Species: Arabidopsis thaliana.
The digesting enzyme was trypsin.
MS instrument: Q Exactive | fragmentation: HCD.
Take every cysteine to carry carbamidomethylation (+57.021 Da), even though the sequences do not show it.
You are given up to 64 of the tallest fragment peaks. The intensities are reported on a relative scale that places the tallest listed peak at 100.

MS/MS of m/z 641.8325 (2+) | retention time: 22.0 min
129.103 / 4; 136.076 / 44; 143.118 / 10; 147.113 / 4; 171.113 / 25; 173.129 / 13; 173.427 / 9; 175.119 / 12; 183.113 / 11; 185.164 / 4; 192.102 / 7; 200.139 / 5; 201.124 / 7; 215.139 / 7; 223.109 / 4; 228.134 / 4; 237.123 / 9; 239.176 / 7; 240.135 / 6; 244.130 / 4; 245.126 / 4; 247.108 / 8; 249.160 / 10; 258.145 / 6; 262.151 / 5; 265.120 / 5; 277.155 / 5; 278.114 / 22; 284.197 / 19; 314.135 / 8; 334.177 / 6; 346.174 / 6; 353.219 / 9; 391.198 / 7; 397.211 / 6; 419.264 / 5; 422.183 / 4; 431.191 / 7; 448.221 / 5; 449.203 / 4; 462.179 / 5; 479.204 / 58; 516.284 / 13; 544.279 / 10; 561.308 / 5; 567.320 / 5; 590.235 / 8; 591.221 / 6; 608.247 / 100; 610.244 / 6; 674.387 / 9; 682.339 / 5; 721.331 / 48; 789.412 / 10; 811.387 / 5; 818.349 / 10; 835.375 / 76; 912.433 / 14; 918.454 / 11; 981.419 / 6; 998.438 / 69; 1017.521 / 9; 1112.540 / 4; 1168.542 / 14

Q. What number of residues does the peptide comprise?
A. 12 residues.

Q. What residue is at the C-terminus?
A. It is lysine (K).

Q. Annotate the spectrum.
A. 147.11 is y1, 397.21 is y3, 567.32 is y5, 682.34 is y6, 811.39 is y7, 912.43 is y8, 1112.54 is y10, 171.11 is b2, 258.15 is b3, 129.10 is y1-18, 240.14 is b3-18, 353.22 is b4-18, 143.12 is a2, 136.08 is Y immonium

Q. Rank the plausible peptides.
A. LGSLTEDGLSYK, almost certain

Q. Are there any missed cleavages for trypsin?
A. None present.

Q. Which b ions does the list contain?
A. b2 and b3.

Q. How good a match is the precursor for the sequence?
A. From the calculated m/z, 641.8299, an error of +4.1 ppm follows.